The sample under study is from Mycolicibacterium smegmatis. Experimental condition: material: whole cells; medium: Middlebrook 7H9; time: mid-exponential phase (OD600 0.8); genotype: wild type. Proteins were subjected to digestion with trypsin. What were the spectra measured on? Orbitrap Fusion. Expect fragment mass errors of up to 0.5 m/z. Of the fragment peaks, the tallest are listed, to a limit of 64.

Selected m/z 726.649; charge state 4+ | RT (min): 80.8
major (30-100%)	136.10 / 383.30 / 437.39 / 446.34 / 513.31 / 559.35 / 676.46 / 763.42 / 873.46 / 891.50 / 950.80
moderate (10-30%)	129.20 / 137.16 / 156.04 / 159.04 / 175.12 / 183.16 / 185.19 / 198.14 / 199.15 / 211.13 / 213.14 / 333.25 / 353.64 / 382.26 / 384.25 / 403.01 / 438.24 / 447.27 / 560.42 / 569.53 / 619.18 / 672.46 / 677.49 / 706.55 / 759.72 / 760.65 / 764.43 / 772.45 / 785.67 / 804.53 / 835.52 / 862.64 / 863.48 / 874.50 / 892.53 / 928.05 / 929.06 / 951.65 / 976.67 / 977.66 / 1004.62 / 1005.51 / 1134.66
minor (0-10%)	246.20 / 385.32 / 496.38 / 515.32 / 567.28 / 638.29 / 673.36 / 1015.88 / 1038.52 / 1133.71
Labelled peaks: Imm-Y at 136.10 | y3 at 383.30 | y7 at 763.42 | y19^2+ at 950.80 | b8-18 at 873.46 | b5 at 513.31 | b8^2+ at 446.34 | b6 at 676.46 | b8 at 891.50 | y6 at 706.55 | y8 at 862.64 | b9 at 1004.62 | a1 at 129.20 | y15^2+ at 759.72 | y7 13C at 764.43 | y1 at 175.12 | b7 at 804.53 | b6 13C at 677.49 | b8 13C at 892.53 | b9 13C at 1005.51 | a9 at 976.67 | y7^2+ at 382.26 | b7^2+ at 403.01 | y3 13C at 384.25 | y11 at 1133.71 | y4 at 496.38 | y2 at 246.20
Assignment: RVVSAYQSLPIGDPSAEGTLVGPLIHAR
P(correct): 99%
Formula: C129H211N37O39
Theoretical neutral mass: 2902.5665 Da
Intensity explained: 57%
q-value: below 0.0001
Taxon: Mycolicibacterium smegmatis
Observed mass: 2902.567 Da
Residues the ladder does not order: R1-A5, P10-D13, P14-E17, G18-L20, P23-L24